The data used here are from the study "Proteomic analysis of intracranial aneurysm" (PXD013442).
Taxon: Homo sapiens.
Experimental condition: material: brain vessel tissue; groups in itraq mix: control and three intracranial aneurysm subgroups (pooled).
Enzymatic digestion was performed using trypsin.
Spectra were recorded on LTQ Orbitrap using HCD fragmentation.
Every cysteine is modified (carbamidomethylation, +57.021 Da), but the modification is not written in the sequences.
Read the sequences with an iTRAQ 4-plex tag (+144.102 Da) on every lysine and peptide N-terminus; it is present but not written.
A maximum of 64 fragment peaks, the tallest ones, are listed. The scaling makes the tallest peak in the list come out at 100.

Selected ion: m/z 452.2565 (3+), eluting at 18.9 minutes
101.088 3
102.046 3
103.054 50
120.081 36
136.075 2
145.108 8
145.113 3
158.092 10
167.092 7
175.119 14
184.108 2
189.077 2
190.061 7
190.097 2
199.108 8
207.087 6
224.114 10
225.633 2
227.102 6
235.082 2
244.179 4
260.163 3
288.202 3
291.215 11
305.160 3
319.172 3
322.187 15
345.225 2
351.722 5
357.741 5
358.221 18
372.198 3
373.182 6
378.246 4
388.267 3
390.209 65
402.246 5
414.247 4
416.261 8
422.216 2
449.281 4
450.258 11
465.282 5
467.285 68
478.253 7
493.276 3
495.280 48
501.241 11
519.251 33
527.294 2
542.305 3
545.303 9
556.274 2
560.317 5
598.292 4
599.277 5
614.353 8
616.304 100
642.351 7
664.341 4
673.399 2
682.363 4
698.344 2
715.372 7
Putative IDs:
* SLSQIHEAAVR [90%]
Modified residues: only the fixed ones | Elemental formula: C55[13C]3H99N18[15N]O18 | Monoisotopic mass: 1353.7486 Da | Matched intensity: 10% | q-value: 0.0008 | Source protein: Myoferlin (MYOF, Q9NZM1) | Position in protein: 729-739
What each peak is: 175.12 (y1), 158.09 (y1-NH3), 545.30 (y5), 145.11 (cleaved tag), 416.26 (y4), 560.32 (b4), 414.25 (b3-H2O), 682.36 (y6), 542.31 (b4-H2O), 527.29 (y5-H2O), 673.40 (b5), 345.23 (b2)